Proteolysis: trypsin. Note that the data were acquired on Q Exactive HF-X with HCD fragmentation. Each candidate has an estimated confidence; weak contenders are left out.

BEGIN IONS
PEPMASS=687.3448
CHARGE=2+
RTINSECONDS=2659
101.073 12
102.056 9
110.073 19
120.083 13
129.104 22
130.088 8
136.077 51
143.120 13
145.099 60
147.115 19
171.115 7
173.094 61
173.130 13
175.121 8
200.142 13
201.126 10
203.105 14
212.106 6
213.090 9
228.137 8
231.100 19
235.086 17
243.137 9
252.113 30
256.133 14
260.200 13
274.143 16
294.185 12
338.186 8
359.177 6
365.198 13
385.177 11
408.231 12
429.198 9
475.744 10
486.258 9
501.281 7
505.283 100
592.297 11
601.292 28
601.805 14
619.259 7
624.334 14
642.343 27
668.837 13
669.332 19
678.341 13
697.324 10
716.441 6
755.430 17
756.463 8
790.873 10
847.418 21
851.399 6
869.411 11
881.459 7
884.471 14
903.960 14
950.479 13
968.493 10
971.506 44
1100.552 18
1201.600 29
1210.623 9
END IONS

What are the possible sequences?
#1 TATESEIHPNFK (0.99)

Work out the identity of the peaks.
y4+ = 505.28; b2+ = 173.09; a2+ = 145.10; y8+ = 971.51; y10+ = 1201.60; y5+ = 642.34; y1-H2O+ = 129.10; y1+ = 147.12; immonium H = 110.07; int(TE) = 231.10; y9+ = 1100.55; y6+ = 755.43; b3+ = 274.14; int(TE-CO) = 203.11; b3-H2O+ = 256.13; y7+ = 884.47; parent-H2O++ = 678.34; immonium F = 120.08; y3+ = 408.23; y2+ = 294.19; b4-H2O+ = 385.18; b8+ = 869.41; y10-H2O++ = 592.30; immonium E = 102.06; int(EI) = 243.14; y8++ = 486.26; int(TE-H2O) = 213.09; y1-NH3+ = 130.09; b6+ = 619.26; int(PN) = 212.11; int(PNF) = 359.18; b8-H2O+ = 851.40

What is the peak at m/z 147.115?
m/z 147.115 is assigned as y1+, that is, the last residue (K), charge 1+.

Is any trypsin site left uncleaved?
No.